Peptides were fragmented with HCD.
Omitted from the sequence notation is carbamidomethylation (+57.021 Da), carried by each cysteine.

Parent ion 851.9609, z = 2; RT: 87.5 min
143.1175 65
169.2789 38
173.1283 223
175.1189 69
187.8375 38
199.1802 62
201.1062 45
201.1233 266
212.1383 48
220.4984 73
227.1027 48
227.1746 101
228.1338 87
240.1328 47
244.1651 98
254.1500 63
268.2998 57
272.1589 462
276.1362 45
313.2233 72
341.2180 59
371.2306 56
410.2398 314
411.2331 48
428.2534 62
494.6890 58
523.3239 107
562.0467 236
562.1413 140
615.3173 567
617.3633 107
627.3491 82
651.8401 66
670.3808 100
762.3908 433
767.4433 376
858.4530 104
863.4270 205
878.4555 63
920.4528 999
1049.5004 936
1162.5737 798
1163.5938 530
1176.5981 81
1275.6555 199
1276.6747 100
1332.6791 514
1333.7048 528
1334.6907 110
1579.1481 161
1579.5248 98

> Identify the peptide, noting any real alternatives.
SIAVGLLEGTFPNTGAR (prob. 99%)

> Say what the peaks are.
175.1189 [y1] | 615.3173 [y6] | 762.3908 [y7] | 863.4270 [y8] | 920.4528 [y9] | 1049.5004 [y10] | 1162.5737 [y11] | 1275.6555 [y12] | 1332.6791 [y13] | 201.1233 [b2] | 272.1589 [b3] | 371.2306 [b4] | 428.2534 [b5] | 254.1500 [b3-18] | 410.2398 [b5-18] | 523.3239 [b6-18] | 173.1283 [a2] | 244.1651 [a3] | 199.1802 [internal-LL-28] | 227.1746 [internal-LL] | 228.1338 [internal-AVG] | 341.2180 [internal-IAVG]

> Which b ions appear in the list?
b2, b3, b4 and b5.

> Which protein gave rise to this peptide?
Protein transport protein Sec23B (SEC23B, Q15437), residues 271 to 287.

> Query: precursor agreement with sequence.
Calculated m/z 851.9598 implies an error of +1.3 ppm.

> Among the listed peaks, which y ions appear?
y1, y6, y7, y8, y9, y10, y11, y12 and y13.